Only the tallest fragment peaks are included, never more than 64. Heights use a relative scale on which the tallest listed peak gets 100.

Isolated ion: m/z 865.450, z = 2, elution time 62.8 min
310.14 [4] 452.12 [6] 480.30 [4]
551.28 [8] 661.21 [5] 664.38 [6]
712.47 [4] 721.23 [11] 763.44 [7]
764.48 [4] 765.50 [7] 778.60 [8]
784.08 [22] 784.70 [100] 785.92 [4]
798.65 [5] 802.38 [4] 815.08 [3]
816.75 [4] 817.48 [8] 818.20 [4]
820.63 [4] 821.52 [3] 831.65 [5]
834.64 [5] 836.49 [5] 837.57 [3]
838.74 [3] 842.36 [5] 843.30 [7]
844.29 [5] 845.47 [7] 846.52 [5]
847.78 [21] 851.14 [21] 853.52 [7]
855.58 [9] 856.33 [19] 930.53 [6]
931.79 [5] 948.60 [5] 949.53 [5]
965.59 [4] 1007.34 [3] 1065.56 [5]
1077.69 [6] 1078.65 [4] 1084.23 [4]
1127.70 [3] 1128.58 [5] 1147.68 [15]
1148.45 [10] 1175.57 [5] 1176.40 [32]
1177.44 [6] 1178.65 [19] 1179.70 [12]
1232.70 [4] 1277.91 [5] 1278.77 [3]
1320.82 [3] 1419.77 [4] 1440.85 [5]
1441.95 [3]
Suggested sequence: C(+57.02)QYVTEK(+58.01)VLAAVYK (confidence 40%)
Measured neutral mass: 1728.885 Da
Peak annotations:
310.14 [4][y2] 452.12 [6][b3] 480.30 [4][y4]
551.28 [8][n/a] 661.21 [5][n/a] 664.38 [6][y6]
712.47 [4][n/a] 721.23 [11][y12²⁺] 763.44 [7][y7]
764.48 [4][y7 M+1] 765.50 [7][n/a] 778.60 [8][n/a]
784.08 [22][n/a] 784.70 [100][n/a] 785.92 [4][n/a]
798.65 [5][n/a] 802.38 [4][n/a] 815.08 [3][n/a]
816.75 [4][n/a] 817.48 [8][n/a] 818.20 [4][n/a]
820.63 [4][n/a] 821.52 [3][n/a] 831.65 [5][n/a]
834.64 [5][n/a] 836.49 [5][n/a] 837.57 [3][n/a]
838.74 [3][n/a] 842.36 [5][n/a] 843.30 [7][n/a]
844.29 [5][n/a] 845.47 [7][n/a] 846.52 [5][n/a]
847.78 [21][n/a] 851.14 [21][n/a] 853.52 [7][n/a]
855.58 [9][n/a] 856.33 [19][precursor-H2O²⁺] 930.53 [6][n/a]
931.79 [5][n/a] 948.60 [5][n/a] 949.53 [5][n/a]
965.59 [4][n/a] 1007.34 [3][n/a] 1065.56 [5][n/a]
1077.69 [6][n/a] 1078.65 [4][n/a] 1084.23 [4][n/a]
1127.70 [3][n/a] 1128.58 [5][n/a] 1147.68 [15][n/a]
1148.45 [10][n/a] 1175.57 [5][n/a] 1176.40 [32][n/a]
1177.44 [6][n/a] 1178.65 [19][n/a] 1179.70 [12][n/a]
1232.70 [4][b10-H2O] 1277.91 [5][n/a] 1278.77 [3][n/a]
1320.82 [3][n/a] 1419.77 [4][n/a] 1440.85 [5][n/a]
1441.95 [3][n/a]

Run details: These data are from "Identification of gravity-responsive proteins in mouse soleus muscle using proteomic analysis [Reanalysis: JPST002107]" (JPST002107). The sample analysed here came from Mus musculus. Proteolysis: trypsin. MS/MS on LTQ Orbitrap Elite, fragmentation by CID. Fragment m/z values are accurate only to about 0.5.